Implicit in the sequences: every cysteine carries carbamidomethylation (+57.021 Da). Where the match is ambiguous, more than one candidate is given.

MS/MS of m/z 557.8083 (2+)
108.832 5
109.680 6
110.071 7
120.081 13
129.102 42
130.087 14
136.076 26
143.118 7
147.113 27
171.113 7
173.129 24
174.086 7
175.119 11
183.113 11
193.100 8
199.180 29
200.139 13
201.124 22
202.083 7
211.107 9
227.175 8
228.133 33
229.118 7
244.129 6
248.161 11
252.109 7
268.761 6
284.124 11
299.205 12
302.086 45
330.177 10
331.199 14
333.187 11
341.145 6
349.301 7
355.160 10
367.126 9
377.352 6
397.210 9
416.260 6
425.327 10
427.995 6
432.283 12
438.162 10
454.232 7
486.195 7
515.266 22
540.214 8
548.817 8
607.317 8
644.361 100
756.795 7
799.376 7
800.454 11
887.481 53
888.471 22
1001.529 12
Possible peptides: {"INSGVPDAITK": "99%"}
PTMs: none; Chemical formula: C48H83N13O17; Monoisotopic mass: 1113.6030 Da; Share of listed intensity explained: 45%; From protein: Gram-positive cocci surface proteins LPxTG domain-containing protein (BSQ49_09340, A0A3Q8CCV9); Species: Liquorilactobacillus hordei; Residues whose order the peaks leave open: G4-V5, P6-D7, A8-I9
Peaks accounted for:
108.832 5 ?
109.680 6 ?
110.071 7 ?
120.081 13 ?
129.102 42 y1-18
130.087 14 y1-17
136.076 26 ?
143.118 7 ?
147.113 27 y1
171.113 7 ?
173.129 24 ?
174.086 7 ?
175.119 11 ?
183.113 11 ?
193.100 8 ?
199.180 29 ?
200.139 13 a2
201.124 22 ?
202.083 7 ?
211.107 9 b2-17
227.175 8 ?
228.133 33 b2
229.118 7 ?
244.129 6 SGV internal
248.161 11 y2
252.109 7 ?
268.761 6 ?
284.124 11 PDA internal
299.205 12 ?
302.086 45 ?
330.177 10 ?
331.199 14 ?
333.187 11 ?
341.145 6 ?
349.301 7 ?
355.160 10 b4-17
367.126 9 ?
377.352 6 ?
397.210 9 PDAI internal
416.260 6 ?
425.327 10 ?
427.995 6 ?
432.283 12 y4
438.162 10 ?
454.232 7 b5-17
486.195 7 ?
515.266 22 ?
540.214 8 ?
548.817 8 ?
607.317 8 ?
644.361 100 y6
756.795 7 ?
799.376 7 ?
800.454 11 y8
887.481 53 y9
888.471 22 ?
1001.529 12 y10

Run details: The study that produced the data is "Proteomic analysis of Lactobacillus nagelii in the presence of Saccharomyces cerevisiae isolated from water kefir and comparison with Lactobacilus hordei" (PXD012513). The sample: organism: Liquorilactobacillus hordei; strain: TMW 1.1822; material: whole culture cells; treatment: none (single culture); time: 10 hour; medium: water kefir medium. Proteins were subjected to digestion with trypsin. Spectra were recorded on Q Exactive HF using HCD fragmentation.